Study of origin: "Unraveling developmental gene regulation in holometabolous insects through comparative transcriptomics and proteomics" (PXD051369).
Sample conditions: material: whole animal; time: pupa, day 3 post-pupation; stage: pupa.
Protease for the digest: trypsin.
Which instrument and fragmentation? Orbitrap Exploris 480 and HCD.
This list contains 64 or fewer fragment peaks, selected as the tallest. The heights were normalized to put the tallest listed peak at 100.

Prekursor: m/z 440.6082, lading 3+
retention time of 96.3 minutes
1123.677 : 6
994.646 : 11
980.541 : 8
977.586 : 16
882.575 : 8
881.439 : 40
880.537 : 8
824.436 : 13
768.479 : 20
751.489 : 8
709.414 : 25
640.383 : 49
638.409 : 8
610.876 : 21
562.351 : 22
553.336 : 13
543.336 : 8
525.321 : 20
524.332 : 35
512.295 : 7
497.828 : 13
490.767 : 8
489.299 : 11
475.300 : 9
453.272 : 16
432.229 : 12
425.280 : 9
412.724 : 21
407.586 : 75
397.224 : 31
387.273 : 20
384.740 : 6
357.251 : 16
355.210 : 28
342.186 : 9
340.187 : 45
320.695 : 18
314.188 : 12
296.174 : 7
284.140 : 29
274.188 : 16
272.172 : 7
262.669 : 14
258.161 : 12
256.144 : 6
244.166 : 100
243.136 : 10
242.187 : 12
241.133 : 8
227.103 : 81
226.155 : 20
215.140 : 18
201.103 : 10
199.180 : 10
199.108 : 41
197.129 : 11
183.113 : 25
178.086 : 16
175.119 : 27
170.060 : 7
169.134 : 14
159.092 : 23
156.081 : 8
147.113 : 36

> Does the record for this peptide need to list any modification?
No modification to report.

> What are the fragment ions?
147.113: y1
159.092: imm W
169.134: a2
197.129: b2
226.155: y2-H2O
244.166: y2
272.172: y4^2
320.695: y5^2
340.187: internal-PEI
357.251: y3
384.740: y6^2
397.224: internal-PWL
407.586: y10^3
453.272: internal-PEIL
497.828: y8^2
525.321: y4-H2O
543.336: y4
562.351: y9^2
610.876: y10^2
640.383: y5
768.479: y6
994.646: y8

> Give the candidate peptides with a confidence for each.
VPEILKPWLPK
Confidence: 0.99